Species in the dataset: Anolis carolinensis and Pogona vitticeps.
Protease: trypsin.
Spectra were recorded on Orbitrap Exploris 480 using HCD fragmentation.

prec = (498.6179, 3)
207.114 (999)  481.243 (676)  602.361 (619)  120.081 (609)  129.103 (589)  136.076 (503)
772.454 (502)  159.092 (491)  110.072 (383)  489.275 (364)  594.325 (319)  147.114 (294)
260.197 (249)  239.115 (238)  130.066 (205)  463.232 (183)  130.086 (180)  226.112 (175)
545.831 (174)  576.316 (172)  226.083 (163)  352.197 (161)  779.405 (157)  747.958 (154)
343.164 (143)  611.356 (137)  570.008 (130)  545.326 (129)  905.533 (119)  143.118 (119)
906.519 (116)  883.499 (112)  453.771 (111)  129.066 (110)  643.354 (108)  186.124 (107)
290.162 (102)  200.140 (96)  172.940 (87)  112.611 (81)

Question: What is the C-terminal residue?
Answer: K, lysine.

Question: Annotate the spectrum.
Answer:
110.072	immonium H
129.103	y1-H2O
130.086	y1-NH3
147.114	y1
239.115	b2
260.197	y2
343.164	int. IND
352.197	b3
463.232	b4-H2O
481.243	b4
489.275	y4
576.316	b5-H2O
594.325	b5
602.361	y5
772.454	y7
779.405	b7
883.499	y8-NH3

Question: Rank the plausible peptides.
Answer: HTLELQGLINDLK
ID confidence: 99%